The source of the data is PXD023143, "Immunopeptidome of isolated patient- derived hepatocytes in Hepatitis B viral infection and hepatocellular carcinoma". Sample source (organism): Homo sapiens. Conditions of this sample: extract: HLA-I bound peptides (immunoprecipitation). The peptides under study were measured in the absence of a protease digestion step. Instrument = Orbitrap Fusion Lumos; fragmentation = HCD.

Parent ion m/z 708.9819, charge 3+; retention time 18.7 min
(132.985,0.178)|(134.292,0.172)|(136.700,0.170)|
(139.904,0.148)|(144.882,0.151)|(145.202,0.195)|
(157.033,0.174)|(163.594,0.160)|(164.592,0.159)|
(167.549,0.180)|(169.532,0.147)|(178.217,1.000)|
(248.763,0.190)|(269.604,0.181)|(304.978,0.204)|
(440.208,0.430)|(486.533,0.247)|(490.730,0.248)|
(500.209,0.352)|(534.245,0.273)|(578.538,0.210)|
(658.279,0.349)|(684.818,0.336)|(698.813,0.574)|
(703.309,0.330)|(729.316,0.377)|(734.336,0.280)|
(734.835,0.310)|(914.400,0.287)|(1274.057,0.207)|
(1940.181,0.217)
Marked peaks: b8++ at 440.208, b9++ at 490.730, y4 at 500.209, b10++ at 534.245, y6 at 658.279, b14++ at 698.813, precursor-NH3+++ at 703.309, y7 at 729.316, b15++ at 734.336, b15++ 13C at 734.835, y9 at 914.400
Shortlist: {"[-17.0265]-QSGTRHTQTSSGGQAASSHEQ": 0.90}
PTMs: cyclisation to pyroglutamate on the N-terminus
Molecular formula: C82H129N31O36
Mass error: +1.0 ppm
Intensity explained: 45%
Bonds covered: 7 of 20
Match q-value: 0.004
Protein: Filaggrin (FLG, P20930)
Observed mass: 2123.924 Da
Order not shown by the fragments: Q1-Q8, S11-G12, G13-Q14, A16-S17, S18-Q21